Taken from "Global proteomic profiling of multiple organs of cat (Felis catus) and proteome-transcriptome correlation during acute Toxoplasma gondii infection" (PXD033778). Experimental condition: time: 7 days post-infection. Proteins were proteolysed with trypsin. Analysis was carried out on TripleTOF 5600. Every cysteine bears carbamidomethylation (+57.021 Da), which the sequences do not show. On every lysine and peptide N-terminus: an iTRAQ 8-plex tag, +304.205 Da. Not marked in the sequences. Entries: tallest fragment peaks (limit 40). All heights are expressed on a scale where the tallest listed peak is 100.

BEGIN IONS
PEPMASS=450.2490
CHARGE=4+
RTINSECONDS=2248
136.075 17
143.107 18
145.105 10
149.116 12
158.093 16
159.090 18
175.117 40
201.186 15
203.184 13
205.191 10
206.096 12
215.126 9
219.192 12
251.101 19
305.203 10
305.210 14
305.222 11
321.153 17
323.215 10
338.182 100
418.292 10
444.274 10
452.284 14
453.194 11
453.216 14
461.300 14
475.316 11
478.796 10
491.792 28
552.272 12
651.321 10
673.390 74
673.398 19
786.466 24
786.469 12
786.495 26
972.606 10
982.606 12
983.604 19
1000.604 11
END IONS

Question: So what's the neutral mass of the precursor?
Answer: The calculation (m/z − 1.00728) × 4 returns 1796.967 Da.

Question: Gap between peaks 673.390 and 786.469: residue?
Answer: Delta = 113.079; match: leucine or isoleucine (L/I) (residue mass 113.084).

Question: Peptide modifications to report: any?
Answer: Yes: oxidation on M7.

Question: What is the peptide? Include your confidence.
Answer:
1. RPDLLTM(ox)VVDYR (near certain, 99%)

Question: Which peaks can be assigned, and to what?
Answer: 136.075 immonium Y; 158.093 y1-NH3; 175.117 y1; 305.210 tag ion; 321.153 y2-NH3; 338.182 y2; 453.216 y3; 491.792 b6-H2O++; 552.272 y4; 673.390 b3; 673.398 b9++; 786.469 b4; 972.606 a6; 982.606 b6-H2O; 1000.604 b6